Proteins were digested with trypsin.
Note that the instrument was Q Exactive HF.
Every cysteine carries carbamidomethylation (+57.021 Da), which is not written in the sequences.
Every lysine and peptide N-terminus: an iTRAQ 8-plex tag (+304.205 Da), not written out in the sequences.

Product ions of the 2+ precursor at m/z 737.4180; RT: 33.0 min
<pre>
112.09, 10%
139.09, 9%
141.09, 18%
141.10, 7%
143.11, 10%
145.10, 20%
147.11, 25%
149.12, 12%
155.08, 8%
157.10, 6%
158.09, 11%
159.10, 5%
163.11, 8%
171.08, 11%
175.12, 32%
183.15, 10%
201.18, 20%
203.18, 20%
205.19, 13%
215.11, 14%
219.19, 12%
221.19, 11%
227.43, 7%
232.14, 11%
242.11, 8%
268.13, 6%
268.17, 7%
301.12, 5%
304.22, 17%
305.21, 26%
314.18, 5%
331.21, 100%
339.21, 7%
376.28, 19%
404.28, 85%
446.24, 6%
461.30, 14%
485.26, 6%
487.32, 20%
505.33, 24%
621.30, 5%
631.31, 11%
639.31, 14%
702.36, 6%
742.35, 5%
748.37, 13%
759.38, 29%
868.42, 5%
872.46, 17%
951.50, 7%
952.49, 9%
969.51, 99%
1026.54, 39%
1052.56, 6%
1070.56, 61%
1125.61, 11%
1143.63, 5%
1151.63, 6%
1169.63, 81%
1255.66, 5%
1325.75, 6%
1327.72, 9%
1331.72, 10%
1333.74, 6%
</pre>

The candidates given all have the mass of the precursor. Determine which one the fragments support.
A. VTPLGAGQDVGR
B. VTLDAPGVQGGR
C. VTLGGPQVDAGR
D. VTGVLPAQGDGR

Best fit: A
b and y ions that find a matching peak: 14 for A, 7 for B, 7 for C and 7 for D.

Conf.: almost certain
Explained peaks: 331.21 -> y(3), 969.51 -> y(10), 404.28 -> b(1), 1070.56 -> y(11), 175.12 -> y(1), 759.38 -> y(8), 505.33 -> b(2), 487.32 -> b(2)-H2O, 376.28 -> a(1), 872.46 -> y(9), 215.11 -> y(2)-NH3, 158.09 -> y(1)-NH3, 1125.61 -> b(9)-H2O, 232.14 -> y(2), 631.31 -> y(6), 112.09 -> imm. R-NH3, 952.49 -> y(10)-NH3, 951.50 -> y(10)-H2O, 339.21 -> int PLGA, 268.17 -> int PLG, 702.36 -> y(7), 1052.56 -> y(11)-H2O, 157.10 -> int VG, 446.24 -> y(4), 485.26 -> y(10)++, 314.18 -> y(3)-NH3, 1143.63 -> b(9), 742.35 -> y(8)-NH3, 301.12 -> int GQD